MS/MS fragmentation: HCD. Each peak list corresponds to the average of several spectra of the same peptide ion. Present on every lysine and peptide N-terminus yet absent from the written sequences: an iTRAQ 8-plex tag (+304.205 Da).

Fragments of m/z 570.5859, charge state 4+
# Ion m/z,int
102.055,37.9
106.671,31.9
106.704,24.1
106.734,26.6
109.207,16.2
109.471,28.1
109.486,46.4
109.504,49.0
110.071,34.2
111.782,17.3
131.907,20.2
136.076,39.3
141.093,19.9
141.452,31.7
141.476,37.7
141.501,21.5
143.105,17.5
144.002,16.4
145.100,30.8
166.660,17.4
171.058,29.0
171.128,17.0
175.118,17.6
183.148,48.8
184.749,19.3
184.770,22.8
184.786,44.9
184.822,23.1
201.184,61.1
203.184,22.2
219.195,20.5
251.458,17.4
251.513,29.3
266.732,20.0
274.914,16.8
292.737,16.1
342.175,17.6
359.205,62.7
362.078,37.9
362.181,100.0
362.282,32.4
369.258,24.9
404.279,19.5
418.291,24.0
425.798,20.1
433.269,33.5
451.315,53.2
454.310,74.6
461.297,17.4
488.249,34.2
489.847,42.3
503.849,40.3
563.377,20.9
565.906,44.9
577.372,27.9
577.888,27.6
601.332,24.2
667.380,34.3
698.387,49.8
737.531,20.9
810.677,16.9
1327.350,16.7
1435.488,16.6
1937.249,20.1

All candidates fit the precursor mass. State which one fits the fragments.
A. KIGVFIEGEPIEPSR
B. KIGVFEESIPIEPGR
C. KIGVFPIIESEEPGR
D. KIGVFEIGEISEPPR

A; KIGVFIEGEPIEPSR.

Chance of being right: 0.99
Labelled peaks: 454.310 [b3^2], 359.205 [y3], 698.387 [y6], 503.849 [b4^2], 102.055 [E immonium], 488.249 [y4], 577.372 [b5^2], 369.258 [b1^2], 601.332 [y5], 737.531 [b1], 425.798 [b2^2], 175.118 [y1], 342.175 [y3-NH3]